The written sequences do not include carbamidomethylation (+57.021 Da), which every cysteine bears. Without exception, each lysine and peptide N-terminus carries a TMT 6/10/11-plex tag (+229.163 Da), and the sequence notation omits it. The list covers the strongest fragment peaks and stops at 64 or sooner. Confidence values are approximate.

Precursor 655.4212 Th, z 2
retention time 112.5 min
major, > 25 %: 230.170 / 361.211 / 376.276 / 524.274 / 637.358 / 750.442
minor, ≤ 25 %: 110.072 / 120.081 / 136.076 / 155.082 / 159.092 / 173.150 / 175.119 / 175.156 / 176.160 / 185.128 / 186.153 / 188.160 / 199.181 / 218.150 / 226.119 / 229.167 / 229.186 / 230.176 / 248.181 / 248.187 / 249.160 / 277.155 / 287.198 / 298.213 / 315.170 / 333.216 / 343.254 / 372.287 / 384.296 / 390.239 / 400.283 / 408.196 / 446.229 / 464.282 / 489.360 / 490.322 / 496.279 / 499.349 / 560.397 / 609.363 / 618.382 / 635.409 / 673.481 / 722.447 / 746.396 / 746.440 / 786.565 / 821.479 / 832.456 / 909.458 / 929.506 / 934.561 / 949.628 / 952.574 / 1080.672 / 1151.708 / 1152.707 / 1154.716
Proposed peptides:
* MYLLALK - 0.99
Elemental formula: C57[13C]8H110N10[15N]2O13S; Calculated mass: 1308.8245 Da; Error: +2.5 ppm; Share of listed intensity explained: 74%; Backbone bonds with an ion: 6 of 6; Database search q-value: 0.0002; From protein: Microsomal triglyceride transfer protein large subunit (MTTP, P55157); Location: 472-478; Taxon: Homo sapiens; Measured neutral mass: 1308.828 Da; Order not shown by the fragments: none
Matched peaks: 136.08 immonium Y; 185.13 int LA; 230.17 whole tag; 249.16 int YL-CO; 277.16 int YL; 298.21 int LLA; 333.22 a1; 361.21 b1; 376.28 y1; 390.24 int YLL; 489.36 y2; 496.28 a2; 524.27 b2; 560.40 y3; 609.36 a3; 637.36 b3; 673.48 y4; 722.45 a4; 750.44 b4; 786.57 y5; 821.48 b5; 934.56 b6; 949.63 y6

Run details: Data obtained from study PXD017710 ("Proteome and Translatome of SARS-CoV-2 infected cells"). Origin (species): Homo sapiens. Sample details: run type: fraction series; material: cells; fraction: 8. Digestion protease: trypsin. The fragmentation method was HCD, and the measurements were made on Q Exactive HF.